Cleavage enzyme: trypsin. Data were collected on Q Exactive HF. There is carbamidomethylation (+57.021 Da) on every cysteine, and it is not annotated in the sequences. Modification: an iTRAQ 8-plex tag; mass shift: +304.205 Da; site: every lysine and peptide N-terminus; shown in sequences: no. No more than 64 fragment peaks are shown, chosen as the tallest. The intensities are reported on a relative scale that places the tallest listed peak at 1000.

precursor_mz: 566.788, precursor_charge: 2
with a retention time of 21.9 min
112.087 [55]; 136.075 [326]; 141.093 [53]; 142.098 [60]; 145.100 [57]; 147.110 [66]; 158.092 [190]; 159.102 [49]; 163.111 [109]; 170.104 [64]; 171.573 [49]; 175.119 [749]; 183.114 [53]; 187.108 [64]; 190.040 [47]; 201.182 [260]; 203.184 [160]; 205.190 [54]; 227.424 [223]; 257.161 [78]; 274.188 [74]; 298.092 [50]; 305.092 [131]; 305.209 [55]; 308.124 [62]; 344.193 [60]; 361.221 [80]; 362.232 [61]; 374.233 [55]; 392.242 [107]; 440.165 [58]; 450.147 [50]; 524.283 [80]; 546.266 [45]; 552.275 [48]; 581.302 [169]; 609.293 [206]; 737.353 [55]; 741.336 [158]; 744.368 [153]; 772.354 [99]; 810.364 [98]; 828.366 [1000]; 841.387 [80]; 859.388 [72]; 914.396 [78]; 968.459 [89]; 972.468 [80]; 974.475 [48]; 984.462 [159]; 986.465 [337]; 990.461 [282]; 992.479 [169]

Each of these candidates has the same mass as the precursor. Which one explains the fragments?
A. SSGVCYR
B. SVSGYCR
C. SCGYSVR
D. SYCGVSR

C. b and y ions with a match: 3 for A, 3 for B, 11 for C and 5 for D.

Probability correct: 0.99
Matched peaks:
- y1, 175.119
- immonium Y, 136.075
- b3, 609.293
- y1-NH3, 158.092
- y5, 581.302
- y6, 741.336
- a4, 744.368
- b1, 392.242
- b4, 772.354
- y4, 524.283
- y3, 361.221
- b5-H2O, 841.387
- y2-NH3, 257.161
- y2, 274.188
- b5, 859.388
- internal-GYS, 308.124
- y3-NH3, 344.193
- immonium R-NH3, 112.087
- b2, 552.275